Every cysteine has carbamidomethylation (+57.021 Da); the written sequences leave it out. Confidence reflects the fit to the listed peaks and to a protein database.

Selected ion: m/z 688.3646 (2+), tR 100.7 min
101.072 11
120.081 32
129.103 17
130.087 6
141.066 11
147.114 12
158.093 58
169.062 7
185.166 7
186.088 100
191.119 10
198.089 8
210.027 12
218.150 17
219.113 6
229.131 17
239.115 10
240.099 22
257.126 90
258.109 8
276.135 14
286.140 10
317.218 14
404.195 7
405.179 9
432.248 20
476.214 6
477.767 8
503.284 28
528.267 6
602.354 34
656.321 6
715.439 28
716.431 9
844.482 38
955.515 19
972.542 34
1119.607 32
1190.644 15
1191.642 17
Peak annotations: [(147.11, "y1+ +K"), (218.15, "y2+ +A"), (317.22, "y3+ +V"), (432.25, "y4+ +D"), (503.28, "y5+ +A"), (602.35, "y6+ +V"), (715.44, "y7+ +I"), (844.48, "y8+ +E"), (972.54, "y9+ +Q"), (1119.61, "y10+ +F"), (1190.64, "y11+ +A"), (186.09, "b2+ +NA"), (257.13, "b3+ +A"), (404.20, "b4+ +F"), (129.10, "y1-H2O+"), (130.09, "y1-NH3+"), (955.52, "y9-NH3+"), (477.77, "y9-H2O++"), (169.06, "b2-NH3+"), (239.12, "b3-H2O+"), (240.10, "b3-NH3+"), (158.09, "a2+"), (229.13, "a3+"), (191.12, "internal AF-CO"), (219.11, "internal AF"), (258.11, "internal QE"), (276.14, "internal FQ"), (286.14, "internal VAD"), (405.18, "internal FQE"), (476.21, "internal AFQE"), (101.07, "imm. Q"), (120.08, "imm. F"), (1191.64, "y11+ isotope")]
Peptide call: NAAFQEIVADVAK, secure, 99%
Monoisotopic mass: 1374.7143 Da
Precursor error: +0.2 ppm
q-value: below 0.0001
Residues the ladder does not order: N1-A2

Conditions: Peptides were produced with trypsin as the protease. MS used: Q Exactive.